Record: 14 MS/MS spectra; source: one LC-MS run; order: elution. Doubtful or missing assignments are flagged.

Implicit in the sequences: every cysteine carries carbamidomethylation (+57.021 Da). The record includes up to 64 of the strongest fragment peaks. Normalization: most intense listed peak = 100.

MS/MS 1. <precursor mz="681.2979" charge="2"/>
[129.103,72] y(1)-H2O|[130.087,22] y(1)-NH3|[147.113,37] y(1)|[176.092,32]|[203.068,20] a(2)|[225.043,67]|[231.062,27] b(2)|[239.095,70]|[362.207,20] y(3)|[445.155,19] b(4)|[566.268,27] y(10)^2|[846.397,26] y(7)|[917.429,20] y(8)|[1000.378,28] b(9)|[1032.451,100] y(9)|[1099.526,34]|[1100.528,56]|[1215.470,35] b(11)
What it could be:
- DDVDAYAVESQK, carrying a sodium ion in place of a proton (+21.982 Da) at an undetermined site	high, 90%

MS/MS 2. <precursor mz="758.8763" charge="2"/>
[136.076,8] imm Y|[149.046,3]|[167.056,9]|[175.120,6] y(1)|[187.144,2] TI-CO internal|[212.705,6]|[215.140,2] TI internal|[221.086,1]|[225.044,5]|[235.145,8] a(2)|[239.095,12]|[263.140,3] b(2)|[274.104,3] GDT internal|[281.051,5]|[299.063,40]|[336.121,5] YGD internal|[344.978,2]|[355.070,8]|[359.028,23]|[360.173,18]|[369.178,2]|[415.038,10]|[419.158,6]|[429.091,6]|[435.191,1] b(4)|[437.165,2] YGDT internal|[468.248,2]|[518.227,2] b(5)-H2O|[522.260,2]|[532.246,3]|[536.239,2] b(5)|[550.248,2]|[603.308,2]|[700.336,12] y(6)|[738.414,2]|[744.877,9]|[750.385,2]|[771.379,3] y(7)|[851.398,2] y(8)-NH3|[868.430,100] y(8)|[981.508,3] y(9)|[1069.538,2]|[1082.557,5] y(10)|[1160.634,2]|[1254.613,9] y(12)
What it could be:
- VYGDTIPAPQN(+0.98)GQR	high, 95%
Order not shown by the fragments: V1-Y2, G3-D4, P9-Q13

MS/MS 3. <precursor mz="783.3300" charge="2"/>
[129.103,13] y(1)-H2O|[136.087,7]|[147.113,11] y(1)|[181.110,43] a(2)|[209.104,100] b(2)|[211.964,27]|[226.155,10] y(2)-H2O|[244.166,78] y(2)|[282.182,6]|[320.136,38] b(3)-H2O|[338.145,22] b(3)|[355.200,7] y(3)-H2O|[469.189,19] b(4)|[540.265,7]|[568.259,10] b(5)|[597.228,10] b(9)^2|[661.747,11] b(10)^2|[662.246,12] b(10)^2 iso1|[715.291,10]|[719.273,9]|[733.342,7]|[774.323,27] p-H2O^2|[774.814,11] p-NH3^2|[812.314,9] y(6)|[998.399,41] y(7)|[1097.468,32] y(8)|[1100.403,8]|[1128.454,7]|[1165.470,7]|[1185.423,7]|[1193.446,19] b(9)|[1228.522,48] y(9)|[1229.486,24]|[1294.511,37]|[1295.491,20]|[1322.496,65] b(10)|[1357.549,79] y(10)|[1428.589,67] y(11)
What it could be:
- HAEMVWCQEEPK and a sodium ion in place of a proton (+21.982 Da), position not fixed by the fragments	high, 90%

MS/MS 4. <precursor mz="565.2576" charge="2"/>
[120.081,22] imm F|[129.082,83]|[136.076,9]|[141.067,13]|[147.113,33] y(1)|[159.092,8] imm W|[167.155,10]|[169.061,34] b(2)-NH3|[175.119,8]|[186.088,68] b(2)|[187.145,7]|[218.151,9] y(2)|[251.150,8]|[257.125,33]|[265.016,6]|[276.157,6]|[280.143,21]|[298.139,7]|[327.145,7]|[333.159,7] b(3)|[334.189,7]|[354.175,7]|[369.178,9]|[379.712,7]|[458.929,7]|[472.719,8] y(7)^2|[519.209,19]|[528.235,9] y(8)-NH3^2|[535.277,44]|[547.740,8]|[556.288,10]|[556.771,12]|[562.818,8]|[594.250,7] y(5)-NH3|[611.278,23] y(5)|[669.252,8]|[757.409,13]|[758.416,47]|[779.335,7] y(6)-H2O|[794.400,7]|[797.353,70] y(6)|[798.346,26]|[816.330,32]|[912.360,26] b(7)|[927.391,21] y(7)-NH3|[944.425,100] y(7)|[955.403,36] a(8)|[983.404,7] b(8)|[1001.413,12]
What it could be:
- GQFWQENAK with a sodium ion in place of a proton (+21.982 Da) (unlocalised)	high, 90%

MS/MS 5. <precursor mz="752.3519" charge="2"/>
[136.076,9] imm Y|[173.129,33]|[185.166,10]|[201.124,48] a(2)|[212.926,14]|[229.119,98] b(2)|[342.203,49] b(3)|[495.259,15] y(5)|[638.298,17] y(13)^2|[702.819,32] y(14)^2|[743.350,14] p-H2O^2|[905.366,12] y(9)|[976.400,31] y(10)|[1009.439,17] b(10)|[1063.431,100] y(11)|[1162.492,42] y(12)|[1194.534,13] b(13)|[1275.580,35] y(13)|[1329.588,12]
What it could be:
- VELVSASEGDAGGYK with a sodium ion in place of a proton (+21.982 Da) (unlocalised)	high, 90%

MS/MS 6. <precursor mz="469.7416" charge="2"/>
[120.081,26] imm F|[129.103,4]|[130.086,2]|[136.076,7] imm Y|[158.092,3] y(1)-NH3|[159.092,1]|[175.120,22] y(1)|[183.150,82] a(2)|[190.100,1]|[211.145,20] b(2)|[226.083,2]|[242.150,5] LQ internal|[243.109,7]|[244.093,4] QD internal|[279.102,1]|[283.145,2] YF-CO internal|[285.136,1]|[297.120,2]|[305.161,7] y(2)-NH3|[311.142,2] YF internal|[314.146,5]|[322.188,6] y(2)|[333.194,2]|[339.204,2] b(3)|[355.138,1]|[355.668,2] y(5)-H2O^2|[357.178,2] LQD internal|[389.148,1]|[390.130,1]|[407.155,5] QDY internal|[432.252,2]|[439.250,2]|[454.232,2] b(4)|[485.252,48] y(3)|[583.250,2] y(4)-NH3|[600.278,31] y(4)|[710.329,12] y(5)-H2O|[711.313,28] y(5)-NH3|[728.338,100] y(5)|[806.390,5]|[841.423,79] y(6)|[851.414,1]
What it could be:
- PLQDYFR	very high, 99%
Order not shown by the fragments: none

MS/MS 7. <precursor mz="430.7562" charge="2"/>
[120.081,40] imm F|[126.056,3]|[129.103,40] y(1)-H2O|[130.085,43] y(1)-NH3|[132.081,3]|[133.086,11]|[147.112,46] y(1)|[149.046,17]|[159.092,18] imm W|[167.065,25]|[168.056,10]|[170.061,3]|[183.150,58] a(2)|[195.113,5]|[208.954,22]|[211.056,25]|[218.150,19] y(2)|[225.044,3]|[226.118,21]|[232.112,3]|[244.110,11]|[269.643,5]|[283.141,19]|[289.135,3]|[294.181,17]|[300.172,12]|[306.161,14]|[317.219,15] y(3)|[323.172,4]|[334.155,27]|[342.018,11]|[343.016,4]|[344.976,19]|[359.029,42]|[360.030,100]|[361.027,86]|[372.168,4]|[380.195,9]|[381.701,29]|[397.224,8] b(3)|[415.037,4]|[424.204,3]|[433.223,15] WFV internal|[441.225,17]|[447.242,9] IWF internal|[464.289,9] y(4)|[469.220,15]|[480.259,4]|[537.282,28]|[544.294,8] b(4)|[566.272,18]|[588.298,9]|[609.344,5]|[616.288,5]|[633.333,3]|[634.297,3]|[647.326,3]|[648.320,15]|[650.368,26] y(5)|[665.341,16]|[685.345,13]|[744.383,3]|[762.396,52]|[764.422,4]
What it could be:
- PIWFVAK	high, 95%
Order not shown by the fragments: P1-I2

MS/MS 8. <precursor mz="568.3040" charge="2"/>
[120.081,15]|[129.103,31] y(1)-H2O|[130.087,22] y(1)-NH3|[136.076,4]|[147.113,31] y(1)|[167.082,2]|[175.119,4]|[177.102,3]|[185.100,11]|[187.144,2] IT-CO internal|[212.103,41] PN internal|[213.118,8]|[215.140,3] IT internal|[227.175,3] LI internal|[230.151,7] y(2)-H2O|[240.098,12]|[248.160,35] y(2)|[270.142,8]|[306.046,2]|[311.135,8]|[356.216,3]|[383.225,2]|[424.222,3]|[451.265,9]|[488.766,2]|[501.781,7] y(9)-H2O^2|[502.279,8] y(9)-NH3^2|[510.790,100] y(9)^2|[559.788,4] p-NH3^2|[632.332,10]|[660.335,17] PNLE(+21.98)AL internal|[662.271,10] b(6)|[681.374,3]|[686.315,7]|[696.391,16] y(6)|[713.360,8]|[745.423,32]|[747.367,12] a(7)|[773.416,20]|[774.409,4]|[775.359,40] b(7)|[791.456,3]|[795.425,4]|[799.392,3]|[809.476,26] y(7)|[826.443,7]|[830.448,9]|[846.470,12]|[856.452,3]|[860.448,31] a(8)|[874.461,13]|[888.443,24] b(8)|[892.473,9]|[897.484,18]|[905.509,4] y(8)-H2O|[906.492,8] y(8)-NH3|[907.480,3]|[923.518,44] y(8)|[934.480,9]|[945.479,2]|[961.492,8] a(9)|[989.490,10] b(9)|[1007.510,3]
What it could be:
- DPNLEALITK + a sodium ion in place of a proton (+21.982 Da) (site open)	high, 90%

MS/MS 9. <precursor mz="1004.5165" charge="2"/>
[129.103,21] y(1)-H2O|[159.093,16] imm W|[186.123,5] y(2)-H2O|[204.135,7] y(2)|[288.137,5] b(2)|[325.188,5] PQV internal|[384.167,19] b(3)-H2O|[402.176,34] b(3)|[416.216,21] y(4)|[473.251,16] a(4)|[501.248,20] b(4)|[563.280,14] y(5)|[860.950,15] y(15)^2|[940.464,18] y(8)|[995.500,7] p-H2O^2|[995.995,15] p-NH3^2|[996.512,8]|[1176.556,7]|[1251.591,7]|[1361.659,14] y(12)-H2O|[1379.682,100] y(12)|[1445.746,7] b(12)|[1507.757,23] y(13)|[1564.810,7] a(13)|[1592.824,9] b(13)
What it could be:
- WTNVKPQVDLIEFPDGK and a sodium ion in place of a proton (+21.982 Da), position not fixed by the fragments	high, 90%

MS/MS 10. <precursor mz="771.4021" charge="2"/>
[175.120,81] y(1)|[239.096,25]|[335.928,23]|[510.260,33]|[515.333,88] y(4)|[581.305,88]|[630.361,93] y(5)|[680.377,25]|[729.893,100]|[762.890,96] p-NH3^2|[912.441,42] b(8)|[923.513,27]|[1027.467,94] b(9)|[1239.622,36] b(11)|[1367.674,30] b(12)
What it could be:
- AKFESLVDDLVQR and a sodium ion in place of a proton (+21.982 Da), position not fixed by the fragments	low, 40%
- other	low, 60%

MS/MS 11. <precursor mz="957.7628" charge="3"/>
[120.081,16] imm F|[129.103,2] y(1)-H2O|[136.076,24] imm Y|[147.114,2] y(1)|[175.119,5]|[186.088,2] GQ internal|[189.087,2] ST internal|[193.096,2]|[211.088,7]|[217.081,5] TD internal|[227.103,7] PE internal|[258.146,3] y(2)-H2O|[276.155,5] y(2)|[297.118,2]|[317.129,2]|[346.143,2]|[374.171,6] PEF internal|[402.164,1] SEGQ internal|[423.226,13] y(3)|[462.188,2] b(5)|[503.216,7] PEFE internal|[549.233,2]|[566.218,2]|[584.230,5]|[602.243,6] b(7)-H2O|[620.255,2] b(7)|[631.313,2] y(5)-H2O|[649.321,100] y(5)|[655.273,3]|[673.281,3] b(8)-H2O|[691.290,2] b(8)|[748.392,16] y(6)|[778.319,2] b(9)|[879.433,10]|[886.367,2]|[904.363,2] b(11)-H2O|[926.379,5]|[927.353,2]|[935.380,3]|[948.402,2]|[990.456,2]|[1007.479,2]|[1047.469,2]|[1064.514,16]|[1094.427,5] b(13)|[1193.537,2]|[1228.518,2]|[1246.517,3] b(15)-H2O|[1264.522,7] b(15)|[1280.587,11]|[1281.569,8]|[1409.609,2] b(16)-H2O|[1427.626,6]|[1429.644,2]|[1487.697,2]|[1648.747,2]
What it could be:
- ASSTDGTASSGGDLGYFSEGQM(+15.99)VPEFEK isolated at M+1	high, 85%
- other	very low, 15%
Order not shown by the fragments: A1-D5, G6-T7, S10-D13, L14-G15, Y16-M22, P24-E25

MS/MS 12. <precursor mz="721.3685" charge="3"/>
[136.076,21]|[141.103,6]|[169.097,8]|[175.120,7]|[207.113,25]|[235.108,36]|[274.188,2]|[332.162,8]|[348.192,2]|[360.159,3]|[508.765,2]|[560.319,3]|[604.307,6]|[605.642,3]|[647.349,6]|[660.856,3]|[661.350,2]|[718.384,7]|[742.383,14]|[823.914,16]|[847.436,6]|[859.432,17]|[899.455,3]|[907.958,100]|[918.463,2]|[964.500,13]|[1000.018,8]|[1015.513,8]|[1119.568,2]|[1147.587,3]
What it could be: no reliable match

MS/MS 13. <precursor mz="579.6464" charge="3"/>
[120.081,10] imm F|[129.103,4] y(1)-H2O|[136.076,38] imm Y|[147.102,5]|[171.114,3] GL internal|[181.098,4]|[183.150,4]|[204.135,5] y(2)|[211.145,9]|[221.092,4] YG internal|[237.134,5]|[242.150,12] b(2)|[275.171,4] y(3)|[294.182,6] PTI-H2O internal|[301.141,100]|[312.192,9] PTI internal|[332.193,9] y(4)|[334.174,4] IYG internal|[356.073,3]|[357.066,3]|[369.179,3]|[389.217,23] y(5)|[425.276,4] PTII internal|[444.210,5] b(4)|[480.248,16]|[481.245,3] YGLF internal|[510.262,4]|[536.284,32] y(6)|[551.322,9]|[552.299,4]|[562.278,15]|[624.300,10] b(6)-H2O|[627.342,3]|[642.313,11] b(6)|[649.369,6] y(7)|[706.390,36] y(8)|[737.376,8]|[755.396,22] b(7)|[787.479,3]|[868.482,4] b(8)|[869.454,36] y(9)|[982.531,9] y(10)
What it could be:
- LQSDPTIIYGLFGGAGK	very high, 99%
Order not shown by the fragments: L1-Q2, S3-D4, P5-T6, G16-K17

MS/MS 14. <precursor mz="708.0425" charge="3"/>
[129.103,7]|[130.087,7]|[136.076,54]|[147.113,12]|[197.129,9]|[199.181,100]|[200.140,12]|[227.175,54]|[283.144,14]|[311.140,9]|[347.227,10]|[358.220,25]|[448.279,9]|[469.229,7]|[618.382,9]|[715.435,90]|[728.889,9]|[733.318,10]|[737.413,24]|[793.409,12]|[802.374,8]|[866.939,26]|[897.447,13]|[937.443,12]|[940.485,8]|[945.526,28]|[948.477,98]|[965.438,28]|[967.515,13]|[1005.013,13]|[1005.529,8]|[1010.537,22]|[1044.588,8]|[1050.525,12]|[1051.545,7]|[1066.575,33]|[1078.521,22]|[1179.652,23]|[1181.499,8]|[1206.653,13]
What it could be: unknown

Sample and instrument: Sample source (organism): Brucella abortus. Recorded for this sample: strain: 104-M; material: cells. Proteolytic enzyme: trypsin. Note that the instrument was Q Exactive.